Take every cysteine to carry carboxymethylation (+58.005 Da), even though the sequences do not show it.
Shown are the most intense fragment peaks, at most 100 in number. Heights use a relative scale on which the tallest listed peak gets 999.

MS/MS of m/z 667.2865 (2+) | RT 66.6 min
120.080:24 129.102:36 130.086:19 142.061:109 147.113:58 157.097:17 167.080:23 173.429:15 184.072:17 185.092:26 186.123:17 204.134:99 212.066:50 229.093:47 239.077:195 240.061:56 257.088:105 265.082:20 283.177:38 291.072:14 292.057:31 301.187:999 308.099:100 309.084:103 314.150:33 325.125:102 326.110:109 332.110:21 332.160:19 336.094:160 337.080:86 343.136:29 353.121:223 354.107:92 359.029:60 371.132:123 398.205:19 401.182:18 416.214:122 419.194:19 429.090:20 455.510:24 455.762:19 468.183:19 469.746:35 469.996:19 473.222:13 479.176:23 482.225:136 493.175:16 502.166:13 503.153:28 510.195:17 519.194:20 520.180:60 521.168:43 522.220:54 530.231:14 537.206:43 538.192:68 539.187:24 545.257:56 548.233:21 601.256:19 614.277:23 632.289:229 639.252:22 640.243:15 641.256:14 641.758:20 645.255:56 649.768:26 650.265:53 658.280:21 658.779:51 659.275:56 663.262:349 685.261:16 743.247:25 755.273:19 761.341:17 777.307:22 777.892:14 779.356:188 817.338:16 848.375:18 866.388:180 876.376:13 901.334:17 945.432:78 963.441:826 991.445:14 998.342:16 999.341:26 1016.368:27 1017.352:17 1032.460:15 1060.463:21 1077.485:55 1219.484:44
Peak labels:
147.113: y1 +K
204.134: y2 +G
301.187: y3 +P
416.214: y4 +D
545.257: y5 +E
632.289: y6 +S
779.356: y7 +F
866.388: y8 +S
963.441: y9 +P
482.225: y9++
1077.485: y10 +N
257.088: b2 +[Formyl]-NN
371.132: b3 +N
468.183: b4 +P
129.102: y1-H2O
130.086: y1-NH3
186.123: y2-H2O
283.177: y3-H2O
398.205: y4-H2O
614.277: y6-H2O
761.341: y7-H2O
848.375: y8-H2O
945.432: y9-H2O
473.222: y9-H2O++
1060.463: y10-NH3
239.077: b2-H2O
240.061: b2-NH3
353.121: b3-H2O
354.107: b3-NH3
537.206: b5-H2O
538.192: b5-NH3
685.261: b6-NH3
901.334: b8-NH3
1016.368: b9-NH3
229.093: a2
343.136: a3
658.280: prec-H2O++
658.779: prec-NH3++
157.097: PS-CO internal
167.080: PS-H2O internal
185.092: PS internal
314.150: PSF-H2O internal
332.110: SED internal
332.160: PSF internal
419.194: PSFS internal
479.176: FSED internal
548.233: PSFSE internal
663.262: PSFSED internal
120.080: Imm-F
659.275: prec-NH3++ 13C
Interpretation: [Formyl]-NNNPSFSEDPGK (prob. 0.70)
Measured neutral mass: 1332.558 Da

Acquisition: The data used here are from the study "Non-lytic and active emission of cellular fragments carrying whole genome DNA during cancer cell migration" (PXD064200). The biological material was derived from Mus musculus. Digested with trypsin. MS/MS acquired on Orbitrap Fusion.